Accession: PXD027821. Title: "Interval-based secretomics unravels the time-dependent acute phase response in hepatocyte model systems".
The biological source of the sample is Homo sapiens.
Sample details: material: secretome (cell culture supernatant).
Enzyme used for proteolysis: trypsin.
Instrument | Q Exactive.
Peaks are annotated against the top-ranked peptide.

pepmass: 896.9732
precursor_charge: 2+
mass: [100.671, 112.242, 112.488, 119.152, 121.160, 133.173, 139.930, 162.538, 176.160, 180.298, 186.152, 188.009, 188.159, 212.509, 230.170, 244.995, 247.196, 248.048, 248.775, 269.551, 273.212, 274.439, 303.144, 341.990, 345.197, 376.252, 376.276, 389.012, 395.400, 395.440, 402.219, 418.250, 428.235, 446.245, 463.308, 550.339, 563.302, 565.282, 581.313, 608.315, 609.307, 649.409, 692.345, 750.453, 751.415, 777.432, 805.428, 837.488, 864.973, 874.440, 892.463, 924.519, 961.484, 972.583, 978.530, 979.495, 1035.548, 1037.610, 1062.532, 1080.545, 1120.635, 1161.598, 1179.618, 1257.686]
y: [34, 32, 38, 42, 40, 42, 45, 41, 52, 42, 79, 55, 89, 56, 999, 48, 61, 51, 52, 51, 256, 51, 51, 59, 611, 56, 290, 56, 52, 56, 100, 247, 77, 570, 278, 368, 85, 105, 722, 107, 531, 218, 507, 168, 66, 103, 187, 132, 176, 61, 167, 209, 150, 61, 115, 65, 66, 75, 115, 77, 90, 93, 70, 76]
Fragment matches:
* 230.170 = whole tag
* 345.197 = b1
* 376.276 = y1
* 418.250 = a2
* 428.235 = b2-H2O
* 446.245 = b2
* 463.308 = y2
* 550.339 = y3
* 581.313 = a3
* 609.307 = b3
* 649.409 = y4
* 692.345 = b4-CH4SO
* 750.453 = y5
* 805.428 = b5-CH4SO
* 837.488 = y6
* 864.973 = precursor-CH4SO²⁺
* 892.463 = b6-CH4SO
* 924.519 = y7
* 979.495 = b7-CH4SO
* 1037.610 = y8
* 1080.545 = b8-CH4SO
* 1120.635 = y9-CH4SO
Peptide: [TMT6plex]-DTYM[Oxidation]LSSTVSSK[TMT6plex], probability 0.99
PTMs: a TMT 6/10/11-plex tag on the N-terminus, oxidation on M4 and a TMT 6/10/11-plex tag on K12 | Formula: C71[13C]8H131N15[15N]2O27S | Calculated mass: 1791.9330 Da | Precursor error: -0.6 ppm | Share of listed intensity explained: 70% | Protein match: Phosphopentomutase (PGM2, Q96G03) | Precursor neutral mass: 1791.932 Da | Order taken from the database: none